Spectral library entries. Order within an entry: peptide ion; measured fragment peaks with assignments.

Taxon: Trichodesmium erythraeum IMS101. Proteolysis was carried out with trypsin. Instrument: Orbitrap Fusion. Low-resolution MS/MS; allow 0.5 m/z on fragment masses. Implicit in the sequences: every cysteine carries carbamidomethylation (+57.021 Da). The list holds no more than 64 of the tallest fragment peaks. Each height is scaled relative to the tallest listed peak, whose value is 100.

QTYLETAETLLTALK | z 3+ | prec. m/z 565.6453
130.2 15
136.0 41 immonium Y
147.1 18 y1
154.1 22
171.1 48
172.2 16
173.1 20
187.1 18
201.2 19
212.2 14
213.1 20 b2-NH3
215.2 16
229.1 25
230.2 21
243.1 14 y2-NH3
249.2 14
260.1 25 y2
265.1 15
268.1 27
277.1 12
286.1 18
324.2 13
326.2 24
331.2 37 y3
341.2 16
342.2 30
358.1 14
371.2 18
375.1 14 b3-H2O
376.1 18 b3-NH3
378.2 25
393.2 27 b3
396.3 12
399.2 15
432.3 89 y4
433.3 16 y4 13C
482.3 14
488.2 20 b4-H2O
489.2 21 b4-NH3
506.3 15 b4
507.2 13
510.3 12 b9-H2O²⁺
527.3 14 y5-H2O
545.3 100 y5
546.4 33 y5 13C
611.4 13
617.3 25 b5-H2O
658.4 38 y6
700.3 26
701.3 20
718.4 37 b13²⁺
719.3 19
736.4 16 b6
759.5 80 y7
760.5 34 y7 13C
771.3 17
789.3 22 b7-H2O
808.4 16
870.5 23
871.5 19
888.5 39 y8
889.5 23 y8 13C
941.6 13
959.5 14 y9
How sure: 0.99

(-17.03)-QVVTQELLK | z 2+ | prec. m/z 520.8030
129.1 16 y1-H2O
130.2 19
136.1 6
143.1 9
147.1 24 y1
156.0 6
173.2 11
183.2 38 a2
197.2 8
199.2 9
201.1 12
211.2 11 b2
212.1 9
213.2 7
227.1 6
230.1 22
234.1 9
240.1 12
242.2 10 y2-H2O
258.1 13
260.2 19 y2
261.2 6
281.1 8
282.1 12 a3
283.0 6
300.0 6
301.0 7
310.1 10 b3
327.1 8
343.1 7
353.2 15
354.1 11
359.2 23
371.2 10
373.3 16 y3
393.2 11 b4-H2O
411.2 17 b4
444.2 8
450.2 6
455.2 7
472.2 17
484.2 16
491.2 8
502.3 29 y4
503.3 11 y4 13C
547.8 7
548.3 8
549.3 6
550.3 6
572.3 11
596.3 9
612.3 7 y5-H2O
613.3 19 y5-NH3
614.3 8 y5-NH3 13C
630.3 35 y5
631.4 10 y5 13C
666.4 8
714.4 6 y6-NH3
731.4 100 y6
732.4 35 y6 13C
830.5 10 y7
868.4 22
869.4 7
981.5 25
How sure: 0.99

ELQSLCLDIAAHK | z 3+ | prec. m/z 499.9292
129.1 31 y1-H2O
130.3 8
133.1 22
147.1 7 y1
157.1 12
170.2 6
171.1 19
173.1 32
175.1 9
197.2 53
198.1 14
199.1 12
201.2 12
209.2 10
211.2 8
215.1 36 a2
216.2 7
225.2 17 b2-H2O
229.2 10
242.2 8
246.2 19
256.1 15
266.2 22 y2-H2O
274.2 15
280.1 11
284.2 38 y2
311.2 6
312.1 7
329.2 11
353.2 18 b3-H2O
355.2 23 y3
361.2 7
371.2 7 b3
381.2 11
389.2 14
422.2 13
426.2 48 y4
427.3 12 y4 13C
440.2 12 b4-H2O
460.2 7
464.2 17 y8²⁺
464.8 12
472.2 15
480.2 7 b8²⁺
508.2 10
531.4 56
539.3 32 y5
540.3 11 y5 13C
619.3 10 y11-H2O²⁺
619.8 7
621.4 6
636.4 7 y6-H2O
646.3 83
654.3 53 y6
655.3 19 y6 13C
699.3 8
700.3 6
745.4 100
767.4 49 y7
768.4 15 y7 13C
781.3 7
844.4 62 b7
927.4 37 y8
928.5 20 y8 13C
How sure: 0.99

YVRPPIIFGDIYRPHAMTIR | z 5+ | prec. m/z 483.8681
135.7 10
136.1 64 immonium Y
137.1 31
138.0 9
144.1 18
171.1 9
175.1 21 y1
179.0 36
233.1 18
235.1 34 a2
253.1 89
254.1 33
258.7 9 b4²⁺
282.1 16
296.1 10 y5²⁺
303.1 12
307.1 10 b5²⁺
320.1 18
402.2 11 b3-NH3
413.2 12
419.2 35 b3
420.2 20
422.3 9
436.3 10
464.2 10
465.2 9
466.2 12
487.3 11
514.3 10
516.2 28 b4
535.3 24
563.3 18
566.8 11
572.8 23 y9²⁺
573.3 20
578.3 11
589.3 10
591.2 13 y5
629.4 37
629.8 40 y10²⁺
630.2 24
630.8 9
648.5 13
652.3 10
686.8 13
687.4 22 y11²⁺
698.3 14
699.4 18
706.9 15
715.4 85
715.8 100 y12²⁺
716.4 59
716.8 49
726.4 24 b6
727.4 12 b6 13C
770.4 12
788.9 50
789.4 88 y13²⁺
789.9 56
790.4 21
825.4 50 y7
826.4 18 y7 13C
827.4 11
846.0 15
How sure: 0.99